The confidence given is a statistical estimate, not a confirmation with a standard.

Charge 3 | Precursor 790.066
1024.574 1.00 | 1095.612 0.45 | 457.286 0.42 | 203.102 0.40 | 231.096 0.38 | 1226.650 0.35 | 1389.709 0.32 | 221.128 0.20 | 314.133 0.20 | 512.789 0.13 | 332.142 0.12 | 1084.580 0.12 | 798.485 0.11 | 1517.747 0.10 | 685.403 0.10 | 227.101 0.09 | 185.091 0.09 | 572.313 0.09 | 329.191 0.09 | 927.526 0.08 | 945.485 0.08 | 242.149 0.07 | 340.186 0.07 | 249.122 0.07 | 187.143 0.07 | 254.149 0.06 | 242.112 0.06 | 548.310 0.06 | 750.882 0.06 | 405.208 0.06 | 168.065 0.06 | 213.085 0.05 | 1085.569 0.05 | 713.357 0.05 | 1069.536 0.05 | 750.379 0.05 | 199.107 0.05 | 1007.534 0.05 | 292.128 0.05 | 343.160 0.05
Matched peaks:
ion	m/z
y3	329.191
y4	457.286
y5	572.313
y6	685.403
y7	798.485
y8	927.526
y9	1024.574
y9^2+	512.789
y10	1095.612
y10^2+	548.310
y11	1226.650
y12	1389.709
y17^2+	945.485
y19^2+	1069.536
b2	231.096
b3	332.142
y9-17	1007.534
y13-18^2+	750.379
y13-17^2+	750.882
b2-18	213.085
b3-18	314.133
a2	203.102
int(PE-28)	199.107
int(TF-28)	221.128
int(PE)	227.101
int(LQ)	242.149
int(TF)	249.122
int(QY)	292.128
int(PEI)	340.186
int(LQY)	405.208
Peptide call: TETFTGTLQYMAPEIIDKGPR - 99%
Modifications: none | Calculated mass: 2367.1780 Da | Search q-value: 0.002 | Protein's organism: Canis lupus | Measured neutral mass: 2367.176 Da | Residues the ladder does not order: T1-E2, T5-Q9, G19-R21

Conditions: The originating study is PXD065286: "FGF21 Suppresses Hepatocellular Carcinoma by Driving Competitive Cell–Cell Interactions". Organism: Canis lupus familiaris. Recorded for this sample: strain: MDCK; material: cells; genotype: FLAG-tagged ASK1 stable expression with tetracycline-inducible Scrib shRNA; extract: biotin switch, anti-FLAG immunoprecipitation of ASK1, trypsin digest. Proteolysis was carried out with trypsin. For these measurements the instrument was Q Exactive.